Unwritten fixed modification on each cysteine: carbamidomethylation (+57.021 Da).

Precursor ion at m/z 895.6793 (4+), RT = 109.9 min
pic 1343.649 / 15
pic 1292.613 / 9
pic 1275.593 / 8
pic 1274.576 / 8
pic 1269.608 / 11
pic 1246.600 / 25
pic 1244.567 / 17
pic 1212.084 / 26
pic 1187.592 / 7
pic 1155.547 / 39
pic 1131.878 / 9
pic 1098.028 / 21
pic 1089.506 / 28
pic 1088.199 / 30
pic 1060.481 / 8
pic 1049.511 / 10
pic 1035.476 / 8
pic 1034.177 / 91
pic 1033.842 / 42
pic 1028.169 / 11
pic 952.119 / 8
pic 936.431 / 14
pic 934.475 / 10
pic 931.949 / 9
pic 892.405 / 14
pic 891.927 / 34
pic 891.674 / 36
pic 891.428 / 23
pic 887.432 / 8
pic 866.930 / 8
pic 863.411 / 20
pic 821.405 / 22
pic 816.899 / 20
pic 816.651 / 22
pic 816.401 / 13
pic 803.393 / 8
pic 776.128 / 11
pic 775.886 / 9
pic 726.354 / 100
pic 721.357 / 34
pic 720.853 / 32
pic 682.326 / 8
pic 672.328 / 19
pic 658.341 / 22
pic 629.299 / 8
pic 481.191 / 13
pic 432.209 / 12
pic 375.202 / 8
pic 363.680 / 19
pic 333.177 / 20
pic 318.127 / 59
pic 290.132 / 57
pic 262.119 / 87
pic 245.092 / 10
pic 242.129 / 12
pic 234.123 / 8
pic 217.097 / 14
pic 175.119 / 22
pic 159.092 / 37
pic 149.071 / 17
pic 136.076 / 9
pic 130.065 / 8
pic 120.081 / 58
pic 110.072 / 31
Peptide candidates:
1. WMYPSDRPLQSNDKEQLQAGWSVHPGGQPDR [0.90]
Modifications: none
Formula: C156H231N47O49S
Precursor error: +3.7 ppm
Bonds covered: 11 of 30
Protein: Rabphilin-3A (RPH3A, Q9Y2J0)
Protein positions: 13-43
Observed mass: 3578.688 Da
Peaks accounted for:
ion	m/z
immonium H	110.072
immonium Y	136.076
immonium W	159.092
y1	175.119
a2	290.132
b2	318.127
y7++	363.680
y8++	432.209
b3	481.191
y6	629.299
y13++	682.326
y7	726.354
y29++++	816.401
y29++++ 13C	816.651
y29++++ 13C2	816.899
y8	863.411
y16++	866.930
precursor-NH3++++	891.428
precursor-NH3++++ 13C	891.674
precursor-NH3++++ 13C2	891.927
b24+++	952.119
y28+++	1033.842
y28+++ 13C	1034.177
y10	1049.511
y29+++	1088.199
y30+++	1131.878
y12-NH3	1275.593
y12	1292.613
Another precursor seems to contribute: FNIDGNNERPSPPPNVDYPLDGEK (3+, m/z 895.43): b2 262.119, y3 333.177, b3 375.202, y6 658.341, y7 821.405, y8 936.431, b9 1060.481, b11 1244.567, y11 1246.600, y12 1343.649

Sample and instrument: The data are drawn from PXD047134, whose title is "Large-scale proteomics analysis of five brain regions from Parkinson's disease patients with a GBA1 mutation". Species sampled: Homo sapiens. Digestion of the proteins employed trypsin. The instrument in this experiment was Q Exactive HF; ions were fragmented by HCD.